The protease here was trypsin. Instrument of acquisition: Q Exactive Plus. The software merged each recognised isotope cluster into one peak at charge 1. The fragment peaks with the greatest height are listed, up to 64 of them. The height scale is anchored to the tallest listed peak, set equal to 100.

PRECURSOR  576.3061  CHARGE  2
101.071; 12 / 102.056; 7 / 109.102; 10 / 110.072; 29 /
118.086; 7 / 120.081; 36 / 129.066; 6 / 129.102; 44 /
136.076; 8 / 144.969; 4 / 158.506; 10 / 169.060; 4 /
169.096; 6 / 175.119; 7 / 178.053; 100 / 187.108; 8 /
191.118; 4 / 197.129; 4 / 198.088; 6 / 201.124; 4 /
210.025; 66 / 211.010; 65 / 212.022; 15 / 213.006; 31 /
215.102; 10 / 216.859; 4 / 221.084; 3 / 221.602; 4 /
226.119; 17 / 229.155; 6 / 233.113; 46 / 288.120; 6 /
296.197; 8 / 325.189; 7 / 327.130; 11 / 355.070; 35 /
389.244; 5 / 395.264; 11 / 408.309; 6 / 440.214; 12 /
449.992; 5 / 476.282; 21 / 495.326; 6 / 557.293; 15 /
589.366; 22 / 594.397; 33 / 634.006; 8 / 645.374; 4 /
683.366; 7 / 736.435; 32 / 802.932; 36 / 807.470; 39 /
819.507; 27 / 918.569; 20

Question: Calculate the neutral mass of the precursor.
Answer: 1150.598 Da = 2 × (m/z − 1.00728).

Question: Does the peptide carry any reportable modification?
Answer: None to report.

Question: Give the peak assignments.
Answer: y(1) 175.119, y(4) 476.282, y(5) 589.366, y(6) 736.435, y(7) 807.470, b(2) 129.066, b(3)-H2O 198.088, b(4)-H2O 327.130, a(2) 101.071, internal ASE 288.120, immonium E 102.056, immonium F 120.081

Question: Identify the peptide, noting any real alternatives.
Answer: GASEAFISTLR (high, 99%)

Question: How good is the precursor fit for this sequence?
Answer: Since the calculated m/z is 576.3064, the error works out to -0.5 ppm.

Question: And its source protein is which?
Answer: Ribosomal large subunit pseudouridine synthase D (rluD, Q8X9F0), residues 262 to 272.

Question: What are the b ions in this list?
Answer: b2.